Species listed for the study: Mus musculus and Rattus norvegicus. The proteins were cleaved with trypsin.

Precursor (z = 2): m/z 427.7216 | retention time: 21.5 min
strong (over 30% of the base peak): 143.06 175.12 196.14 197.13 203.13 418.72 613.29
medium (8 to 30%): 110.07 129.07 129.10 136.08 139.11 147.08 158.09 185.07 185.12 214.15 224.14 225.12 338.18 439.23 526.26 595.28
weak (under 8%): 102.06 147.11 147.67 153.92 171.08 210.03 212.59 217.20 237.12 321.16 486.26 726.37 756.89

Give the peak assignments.
ion	m/z
Y immonium	136.08
y1-NH3+	158.09
y1+	175.12
a2+	214.15
b2-H2O+	224.14
b2-NH3+	225.12
y2-NH3+	321.16
y2+	338.18
precursor-H2O++	418.72
y3+	439.23
y4+	526.26
y5-H2O+	595.28
y5+	613.29
y6+	726.37

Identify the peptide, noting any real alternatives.
QLSSTYR
Posterior probability: 99%

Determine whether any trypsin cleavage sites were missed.
No missed cleavages.

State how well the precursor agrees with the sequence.
With a calculated m/z of 427.7220, the error comes to -0.9 ppm.

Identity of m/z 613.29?
Ion: y5+. m/z: 613.29. Corresponds to the last 5 residues (SSTYR), charge 1+.

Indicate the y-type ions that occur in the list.
y1, y2, y3, y4, y5 and y6.